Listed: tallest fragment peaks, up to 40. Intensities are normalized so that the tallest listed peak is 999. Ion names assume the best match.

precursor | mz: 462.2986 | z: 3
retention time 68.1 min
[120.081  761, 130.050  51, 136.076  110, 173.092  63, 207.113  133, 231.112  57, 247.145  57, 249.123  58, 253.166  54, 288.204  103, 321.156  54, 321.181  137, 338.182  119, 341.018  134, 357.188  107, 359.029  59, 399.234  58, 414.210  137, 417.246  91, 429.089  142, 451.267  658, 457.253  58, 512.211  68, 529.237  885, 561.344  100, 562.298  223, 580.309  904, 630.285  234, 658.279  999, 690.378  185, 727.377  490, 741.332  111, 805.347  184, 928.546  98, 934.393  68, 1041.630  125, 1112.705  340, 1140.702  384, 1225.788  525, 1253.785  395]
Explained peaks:
561.344	b4
928.546	b7 +NPR
1041.630	b8 +I
1140.702	b9 +V
1253.785	b10 +L
1112.705	a9
1225.788	a10
136.076	imm(Y)
Call: RYIKNPRIVLL (prob. 90%)
Formula: C65H113N19O14
Theoretical neutral mass: 1383.8714 Da
Matched intensity: 22%
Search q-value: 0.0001
Protein: T-complex protein 1 subunit gamma (CCT3, P49368)
Probable second peptide in the scan: REAGDEFELRY [z=3] - y2 338.182, b3 357.188, b4 414.210, y3 451.267, b5 529.237, y4 580.309, b6 658.279, y5 727.377, b7 805.347, b8 934.393

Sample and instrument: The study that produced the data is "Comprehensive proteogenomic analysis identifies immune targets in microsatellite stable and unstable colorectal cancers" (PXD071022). The specimen is from Homo sapiens. Conditions of this sample: material: primary tumor tissue (sigmoid colon); clinical group: colon adenocarcinoma; extract: HLA class I peptides (W6/32 immunoprecipitation). The peptides were not produced by a protease digestion step. Instrument for these spectra: Orbitrap Ascend.